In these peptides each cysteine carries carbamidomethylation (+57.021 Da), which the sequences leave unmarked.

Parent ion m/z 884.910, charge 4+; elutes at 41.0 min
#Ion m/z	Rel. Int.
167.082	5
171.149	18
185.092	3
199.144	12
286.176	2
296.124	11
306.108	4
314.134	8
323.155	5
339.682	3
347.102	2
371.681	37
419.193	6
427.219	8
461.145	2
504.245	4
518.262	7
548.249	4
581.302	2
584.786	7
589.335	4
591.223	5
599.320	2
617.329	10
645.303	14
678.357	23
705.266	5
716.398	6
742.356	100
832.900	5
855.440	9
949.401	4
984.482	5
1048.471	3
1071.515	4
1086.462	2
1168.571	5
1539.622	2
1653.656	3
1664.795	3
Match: VVSW[+31.9898]LVSAEGSHPDPAPFCADNPSELPPPM[+15.9949]ER - 40%; alternatively something unlisted - 60%
Peaks accounted for: 167.082 internal-PS-H2O, 171.149 a2, 185.092 internal-PS, 199.144 b2, 286.176 b3, 296.124 internal-PSE-H2O, 306.108 internal-SW[+31.9898], 314.134 internal-PSE, 323.155 y5 2+, 339.682 y6-CH4SO 2+, 347.102 internal-CAD, 371.681 y6 2+, 419.193 internal-SW[+31.9898]L, 427.219 internal-PSEL, 461.145 internal-CADN, 504.245 b4, 518.262 internal-VSW[+31.9898]L, 548.249 y4, 581.302 y5-CH4SO, 584.786 y10 2+, 589.335 a5, 591.223 internal-PFCAD, 599.320 b5-H2O, 617.329 b5, 645.303 y5, 678.357 y6-CH4SO, 705.266 internal-PFCADN, 716.398 b6, 742.356 y6, 832.900 b16 2+, 855.440 y7, 984.482 y8, 1071.515 y9, 1168.571 y10, 1664.795 b16

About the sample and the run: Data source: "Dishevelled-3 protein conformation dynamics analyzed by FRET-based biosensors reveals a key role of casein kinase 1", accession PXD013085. This sample is of Homo sapiens origin. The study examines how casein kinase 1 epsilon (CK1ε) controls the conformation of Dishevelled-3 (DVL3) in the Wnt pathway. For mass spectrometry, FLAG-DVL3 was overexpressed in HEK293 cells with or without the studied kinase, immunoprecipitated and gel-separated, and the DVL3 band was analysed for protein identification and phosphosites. Proteolysis: trypsin. Peptides were fragmented with HCD.